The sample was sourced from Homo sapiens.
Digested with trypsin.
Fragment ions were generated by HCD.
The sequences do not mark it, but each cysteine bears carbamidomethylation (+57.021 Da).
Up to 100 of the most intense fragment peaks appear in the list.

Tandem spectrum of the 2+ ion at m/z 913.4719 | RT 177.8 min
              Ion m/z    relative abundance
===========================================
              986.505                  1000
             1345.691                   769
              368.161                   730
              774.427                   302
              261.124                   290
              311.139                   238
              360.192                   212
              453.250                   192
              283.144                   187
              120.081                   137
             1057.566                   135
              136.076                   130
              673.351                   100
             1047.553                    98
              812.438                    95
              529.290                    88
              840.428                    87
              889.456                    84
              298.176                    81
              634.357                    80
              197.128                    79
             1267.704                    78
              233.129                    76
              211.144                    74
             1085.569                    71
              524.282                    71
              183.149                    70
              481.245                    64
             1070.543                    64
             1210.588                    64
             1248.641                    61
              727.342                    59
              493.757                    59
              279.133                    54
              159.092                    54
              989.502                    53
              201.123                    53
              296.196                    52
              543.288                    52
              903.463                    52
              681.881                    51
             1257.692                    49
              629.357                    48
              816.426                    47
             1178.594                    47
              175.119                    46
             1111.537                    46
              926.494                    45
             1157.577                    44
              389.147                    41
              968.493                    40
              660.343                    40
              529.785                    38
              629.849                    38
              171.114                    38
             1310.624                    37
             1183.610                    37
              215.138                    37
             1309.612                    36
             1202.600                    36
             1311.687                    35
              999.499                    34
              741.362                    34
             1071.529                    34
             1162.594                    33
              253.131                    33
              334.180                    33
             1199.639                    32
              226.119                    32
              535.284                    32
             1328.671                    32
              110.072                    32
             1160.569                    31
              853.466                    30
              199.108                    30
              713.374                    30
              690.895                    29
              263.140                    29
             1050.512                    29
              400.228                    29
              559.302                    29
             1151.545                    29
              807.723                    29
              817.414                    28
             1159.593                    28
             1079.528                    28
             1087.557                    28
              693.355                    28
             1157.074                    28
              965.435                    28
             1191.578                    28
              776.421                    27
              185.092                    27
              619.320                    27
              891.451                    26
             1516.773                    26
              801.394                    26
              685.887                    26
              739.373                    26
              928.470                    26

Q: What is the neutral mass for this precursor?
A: 1824.929 Da [(m/z − 1.00728) × 2].

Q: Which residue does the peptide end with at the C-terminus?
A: Arginine, i.e. R.

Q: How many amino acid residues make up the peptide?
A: Its length is 15 residues.

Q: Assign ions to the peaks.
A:
175.119 → y1+ +R
774.427 → y6+
889.456 → y7+ +N[+0.9840]
986.505 → y8+ +P
493.757 → y8++
1085.569 → y9+ +V
543.288 → y9++
1248.641 → y10+ +Y
1345.691 → y11+ +P
673.351 → y11++
311.139 → b2+ +FY
368.161 → b3+ +G
481.245 → b4+ +L
741.362 → b6+ +PY
840.428 → b7+ +V
968.493 → y8-H2O+
1328.671 → y11-NH3+
283.144 → a2+
453.250 → a4+
812.438 → a7+
171.114 → int(GL)
183.149 → int(LP-CO)
197.128 → int(VP)
211.144 → int(LP)
233.129 → int(PY-CO)
261.124 → int(PY)
263.140 → int(YV)
360.192 → int(PYV)
120.081 → F immonium
136.076 → Y immonium
159.092 → W immonium

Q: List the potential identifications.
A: FYGLPYVPN[+0.9840]TAWQLR
Reliability: 98%

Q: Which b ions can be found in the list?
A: b2, b3, b4, b6 and b7.

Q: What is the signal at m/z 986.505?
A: m/z 986.505 is assigned as y8+, that is, the last 8 residues (PNTAWQLR), charge 1+.